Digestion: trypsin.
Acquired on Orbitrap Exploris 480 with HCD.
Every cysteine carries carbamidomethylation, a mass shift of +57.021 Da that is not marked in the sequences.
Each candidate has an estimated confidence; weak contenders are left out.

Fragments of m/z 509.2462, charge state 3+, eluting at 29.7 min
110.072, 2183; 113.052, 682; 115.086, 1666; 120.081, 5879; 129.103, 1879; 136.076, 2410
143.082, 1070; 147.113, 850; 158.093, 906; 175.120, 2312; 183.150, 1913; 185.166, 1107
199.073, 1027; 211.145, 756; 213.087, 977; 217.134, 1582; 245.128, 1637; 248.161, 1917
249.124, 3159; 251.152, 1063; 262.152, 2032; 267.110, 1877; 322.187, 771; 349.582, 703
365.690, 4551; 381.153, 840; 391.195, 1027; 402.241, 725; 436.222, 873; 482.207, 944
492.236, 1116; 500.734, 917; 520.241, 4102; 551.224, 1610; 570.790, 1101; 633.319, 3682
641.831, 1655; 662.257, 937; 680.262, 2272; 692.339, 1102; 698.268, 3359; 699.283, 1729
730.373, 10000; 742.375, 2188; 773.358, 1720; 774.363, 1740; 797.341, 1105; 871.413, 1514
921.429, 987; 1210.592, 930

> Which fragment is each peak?
730.373: y6; 365.690: y6 2+; 520.241: y4; 633.319: y5; 175.120: y1; 680.262: b6-NH3; 110.072: imm H; 262.152: y2; 183.150: PL-CO internal; 267.110: b2; 245.128: y2-NH3; 551.224: b5-H2O; 391.195: y3; 482.207: b4; 158.093: y1-NH3; 381.153: b3; 211.145: PL internal

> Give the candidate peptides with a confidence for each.
HENTSQVPLQ[Deamidated]ESR - 99%

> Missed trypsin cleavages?
The peptide contains none.

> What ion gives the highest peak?
The ion at m/z 730.373 is y6, corresponding to the last 6 residues (PLQESR), charge 1+.

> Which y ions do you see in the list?
y1, y2, y3, y4, y5 and y6.

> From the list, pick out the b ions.
b2, b3 and b4.